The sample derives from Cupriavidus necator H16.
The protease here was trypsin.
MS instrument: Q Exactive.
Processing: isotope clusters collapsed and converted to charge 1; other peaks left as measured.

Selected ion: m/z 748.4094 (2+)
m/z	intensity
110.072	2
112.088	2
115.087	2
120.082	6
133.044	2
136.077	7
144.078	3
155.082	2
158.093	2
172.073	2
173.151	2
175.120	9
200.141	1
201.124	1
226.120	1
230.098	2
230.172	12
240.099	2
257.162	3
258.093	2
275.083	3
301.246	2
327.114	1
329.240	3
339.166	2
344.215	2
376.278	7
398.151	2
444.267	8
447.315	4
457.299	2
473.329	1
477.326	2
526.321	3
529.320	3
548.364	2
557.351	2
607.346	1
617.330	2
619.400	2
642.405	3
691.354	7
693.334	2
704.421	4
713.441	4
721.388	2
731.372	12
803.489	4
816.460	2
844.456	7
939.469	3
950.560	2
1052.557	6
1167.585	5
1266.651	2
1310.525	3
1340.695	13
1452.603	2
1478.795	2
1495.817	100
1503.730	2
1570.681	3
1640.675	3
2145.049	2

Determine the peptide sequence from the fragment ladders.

The precursor m/z of 748.4094 at charge 2+ translates to a neutral mass of 1494.804 Da.

y ladder as read from the C-terminus, with water plus a proton (19.018) as the base:
y1 175.120: +156.102 = R
y 693.334: +518.214 = a gap, left open
y 939.469: +246.135 = a gap (could be F + V, in either order)
y 1052.557: +113.088 = L/I
y 1167.585: +115.028 = D
The last y ion falls 328.23 short of MH+, which corresponds to V with the terminal +229.16

Stepping through the b ions from the N-terminus, beginning from a proton (1.007):
b1 329.240: +328.233 = V with the terminal +229.16
b2 444.267: +115.027 = D
b3 557.351: +113.084 = L/I
b4 704.421: +147.070 = F
b5 803.489: +99.068 = V
b6 950.560: +147.071 = F

Given the precursor mass, the b ion at 950.560 and the y ion at 175.120 break bonds that are 371.14 apart: a gap, left open

That gives (+229.16)-VDLFVF{371.14}R; these steps do not settle the rest. L is written for L/I.

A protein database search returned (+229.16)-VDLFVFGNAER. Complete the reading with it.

- GNAE: calculated 371.144, observed 371.14
The peptide's calculated mass is 1494.803 Da.

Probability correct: 99%
Assigned peaks: 112.088 [imm. R-NH3], 120.082 [imm. F], 158.093 [y1-NH3], 175.120 [y1], 230.172 [cleaved tag], 301.246 [a1], 329.240 [b1], 444.267 [b2], 557.351 [b3], 693.334 [y6], 704.421 [b4], 803.489 [b5], 939.469 [y8], 950.560 [b6], 1052.557 [y9], 1167.585 [y10], 1495.817 [precursor]